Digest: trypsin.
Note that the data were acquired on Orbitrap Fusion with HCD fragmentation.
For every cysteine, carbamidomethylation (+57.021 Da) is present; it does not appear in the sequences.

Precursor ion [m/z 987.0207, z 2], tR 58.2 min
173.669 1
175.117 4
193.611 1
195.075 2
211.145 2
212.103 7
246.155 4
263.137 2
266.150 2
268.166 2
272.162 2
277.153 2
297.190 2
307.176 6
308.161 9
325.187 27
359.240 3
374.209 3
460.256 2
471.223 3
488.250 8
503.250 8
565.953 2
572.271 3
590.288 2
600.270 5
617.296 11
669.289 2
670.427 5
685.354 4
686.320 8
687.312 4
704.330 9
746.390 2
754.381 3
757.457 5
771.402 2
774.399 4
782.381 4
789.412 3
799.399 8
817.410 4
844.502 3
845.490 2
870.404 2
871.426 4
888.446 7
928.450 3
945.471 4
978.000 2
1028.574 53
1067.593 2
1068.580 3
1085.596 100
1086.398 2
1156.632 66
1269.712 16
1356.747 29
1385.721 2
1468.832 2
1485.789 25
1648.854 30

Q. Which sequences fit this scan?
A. NPIYESLAGPSSSPTLLAR (high, 99%)

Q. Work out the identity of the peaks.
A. 175.117 = y1; 246.155 = y2; 359.240 = y3; 670.427 = y6; 757.457 = y7; 1028.574 = y10; 1085.596 = y11; 1156.632 = y12; 1269.712 = y13; 1356.747 = y14; 1485.789 = y15; 1648.854 = y16; 212.103 = b2; 325.187 = b3; 488.250 = b4; 617.296 = b5; 704.330 = b6; 817.410 = b7; 888.446 = b8; 945.471 = b9; 1067.593 = y11-H2O; 195.075 = b2-NH3; 307.176 = b3-H2O; 308.161 = b3-NH3; 471.223 = b4-NH3; 600.270 = b5-NH3; 686.320 = b6-H2O; 799.399 = b7-H2O; 871.426 = b8-NH3; 928.450 = b9-NH3; 297.190 = a3; 460.256 = a4; 789.412 = a7; 211.145 = int. PI; 272.162 = int. SLA; 277.153 = int. IY; 374.209 = int. PIY; 503.250 = int. PIYE

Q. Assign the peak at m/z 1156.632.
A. The m/z 1156.632 peak is y12, meaning the last 12 residues (AGPSSSPTLLAR), charge 1+.